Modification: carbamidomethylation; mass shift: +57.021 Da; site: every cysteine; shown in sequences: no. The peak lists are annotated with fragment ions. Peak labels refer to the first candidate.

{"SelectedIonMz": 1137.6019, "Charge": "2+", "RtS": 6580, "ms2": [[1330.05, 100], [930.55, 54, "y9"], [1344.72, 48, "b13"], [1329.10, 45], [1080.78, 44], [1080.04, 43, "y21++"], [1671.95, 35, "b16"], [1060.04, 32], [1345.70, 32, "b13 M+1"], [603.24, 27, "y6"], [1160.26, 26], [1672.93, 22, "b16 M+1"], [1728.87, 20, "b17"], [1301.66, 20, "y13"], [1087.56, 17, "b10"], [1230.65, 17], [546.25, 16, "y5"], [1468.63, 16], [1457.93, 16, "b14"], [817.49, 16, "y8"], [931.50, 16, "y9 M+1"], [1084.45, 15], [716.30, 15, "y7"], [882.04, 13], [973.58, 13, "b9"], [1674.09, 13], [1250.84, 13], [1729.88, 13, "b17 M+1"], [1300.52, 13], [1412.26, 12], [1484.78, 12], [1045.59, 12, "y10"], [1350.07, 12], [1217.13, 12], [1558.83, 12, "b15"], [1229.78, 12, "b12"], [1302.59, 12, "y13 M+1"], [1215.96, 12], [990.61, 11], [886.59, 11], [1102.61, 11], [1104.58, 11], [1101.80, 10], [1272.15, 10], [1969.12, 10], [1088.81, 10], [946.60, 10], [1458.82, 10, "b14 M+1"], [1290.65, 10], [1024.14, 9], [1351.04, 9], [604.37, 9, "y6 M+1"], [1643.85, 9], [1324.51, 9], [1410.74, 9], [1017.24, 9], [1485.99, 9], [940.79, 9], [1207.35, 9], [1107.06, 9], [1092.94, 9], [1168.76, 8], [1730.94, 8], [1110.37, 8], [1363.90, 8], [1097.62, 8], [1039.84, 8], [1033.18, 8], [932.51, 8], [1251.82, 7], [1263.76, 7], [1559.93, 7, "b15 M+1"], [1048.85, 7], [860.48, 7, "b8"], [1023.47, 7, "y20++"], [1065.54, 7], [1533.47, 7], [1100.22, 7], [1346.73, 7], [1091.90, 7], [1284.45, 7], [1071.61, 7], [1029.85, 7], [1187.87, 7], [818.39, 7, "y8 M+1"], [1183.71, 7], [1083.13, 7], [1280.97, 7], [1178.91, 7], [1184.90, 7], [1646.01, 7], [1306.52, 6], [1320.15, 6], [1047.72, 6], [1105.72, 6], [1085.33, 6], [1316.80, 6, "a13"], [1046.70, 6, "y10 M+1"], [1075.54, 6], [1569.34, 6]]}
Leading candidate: DLFGTGRLINAADLTLGPAACK
Confidence: secure, 99%
Alternatives: none in contention
Mods: only the fixed ones; Chemical formula: C99H164N28O31S; Calculated monoisotopic mass: 2273.1838 Da; Intensity explained: 39%; Bond coverage: 11 of 21; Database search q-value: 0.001; Neutral mass: 2273.189 Da; Order taken from the database: F3-L8, P18-K22

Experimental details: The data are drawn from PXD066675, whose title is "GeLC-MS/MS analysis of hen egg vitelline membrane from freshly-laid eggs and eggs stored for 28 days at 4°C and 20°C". The biological source of the sample is Gallus gallus. The study asks how the proteome of the hen egg vitelline membrane changes during 28 days of egg storage at 4 °C and at 20 °C. Membranes from freshly laid eggs and from stored eggs were pooled (six pools of four eggs per condition) and analysed by label-free GeLC-MS/MS in technical triplicate. Experimental condition: strain: Lohmann Tradition laying hens; material: egg vitelline membrane; time: 28 days storage; treatment: storage at 4 °C. Digestion enzyme: trypsin. Instrument | LTQ Orbitrap Velos. Fragment m/z values are accurate only to about 0.5.